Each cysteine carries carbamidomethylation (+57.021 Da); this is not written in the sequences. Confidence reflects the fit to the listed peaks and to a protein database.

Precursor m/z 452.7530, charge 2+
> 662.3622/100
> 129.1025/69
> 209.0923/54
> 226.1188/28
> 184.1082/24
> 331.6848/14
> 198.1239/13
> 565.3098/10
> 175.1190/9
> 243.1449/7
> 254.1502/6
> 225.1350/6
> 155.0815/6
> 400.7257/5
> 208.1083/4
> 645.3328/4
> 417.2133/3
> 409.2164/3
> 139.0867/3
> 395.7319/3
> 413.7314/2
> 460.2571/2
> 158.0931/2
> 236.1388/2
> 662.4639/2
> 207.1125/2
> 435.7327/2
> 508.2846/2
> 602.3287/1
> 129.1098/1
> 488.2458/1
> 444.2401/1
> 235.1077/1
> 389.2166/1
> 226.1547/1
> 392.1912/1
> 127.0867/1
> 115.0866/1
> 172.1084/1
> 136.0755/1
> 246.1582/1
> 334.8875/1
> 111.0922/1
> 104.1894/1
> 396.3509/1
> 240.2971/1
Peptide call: NKPGVYAR - high, 99%
Mods: none
Precursor error: -1.3 ppm
Intensity explained: 52%
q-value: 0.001
Taxon: Salmo salar
Precursor neutral mass: 903.491 Da
Stretches of unproven order: none
Annotation:
127.0867,int PG-CO
136.0755,immonium Y
155.0815,int PG
158.0931,y1-NH3
175.1190,y1
207.1125,int YA-CO
225.1350,b2-H2O
226.1188,b2-NH3
226.1547,int KP
235.1077,int YA
243.1449,b2
246.1582,y2
254.1502,int PGV
331.6848,y6^2
392.1912,y3-NH3
395.7319,y7^2
409.2164,y3
417.2133,int PGVY
444.2401,p-NH3^2
508.2846,y4
565.3098,y5
645.3328,y6-NH3
662.3622,y6

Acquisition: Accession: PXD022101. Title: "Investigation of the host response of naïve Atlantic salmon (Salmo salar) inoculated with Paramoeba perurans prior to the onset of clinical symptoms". The sample material stems from Salmo salar. Sample conditions: material: blood serum. Digested with trypsin. These are HCD spectra acquired on Q Exactive.